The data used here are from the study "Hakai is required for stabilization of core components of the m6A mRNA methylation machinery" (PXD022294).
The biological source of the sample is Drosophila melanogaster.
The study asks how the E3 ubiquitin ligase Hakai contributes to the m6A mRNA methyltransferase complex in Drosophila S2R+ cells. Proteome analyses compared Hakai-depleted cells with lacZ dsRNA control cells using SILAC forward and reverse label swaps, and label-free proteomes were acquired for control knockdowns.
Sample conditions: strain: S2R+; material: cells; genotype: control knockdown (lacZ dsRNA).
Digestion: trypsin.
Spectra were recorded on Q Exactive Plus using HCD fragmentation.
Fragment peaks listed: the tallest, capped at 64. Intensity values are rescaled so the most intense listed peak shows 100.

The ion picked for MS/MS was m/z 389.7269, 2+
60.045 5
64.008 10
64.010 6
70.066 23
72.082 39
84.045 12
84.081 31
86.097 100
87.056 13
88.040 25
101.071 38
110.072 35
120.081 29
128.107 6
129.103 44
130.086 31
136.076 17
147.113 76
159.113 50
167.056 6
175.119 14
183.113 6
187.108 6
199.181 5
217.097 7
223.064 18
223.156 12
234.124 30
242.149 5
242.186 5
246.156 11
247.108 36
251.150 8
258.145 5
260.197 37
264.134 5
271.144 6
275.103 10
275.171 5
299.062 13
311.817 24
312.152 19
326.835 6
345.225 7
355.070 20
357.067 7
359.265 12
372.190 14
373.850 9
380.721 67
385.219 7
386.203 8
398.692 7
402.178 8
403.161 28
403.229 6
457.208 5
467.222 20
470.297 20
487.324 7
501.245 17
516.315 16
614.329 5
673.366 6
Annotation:
  147.113 y1 +K
  275.171 y3 +GA
  487.324 y5 +LV
  129.103 y1-H2O
  130.086 y1-NH3
  258.145 y3-NH3
  470.297 y5-NH3
  275.103 b2-NH3
  614.329 b6-H2O
  101.071 a1
  264.134 a2
  380.721 precursor-H2O 2+
  72.082 immonium V
  84.045 immonium Q-NH3
  84.081 immonium K-NH3
  86.097 immonium L/I
  136.076 immonium Y
Ranked matches:
1) QYLVGAK | tentative, 55%
2) VSANFLK | speculative, 10%
The evidence is split between these peptides.
Neutral mass: 777.439 Da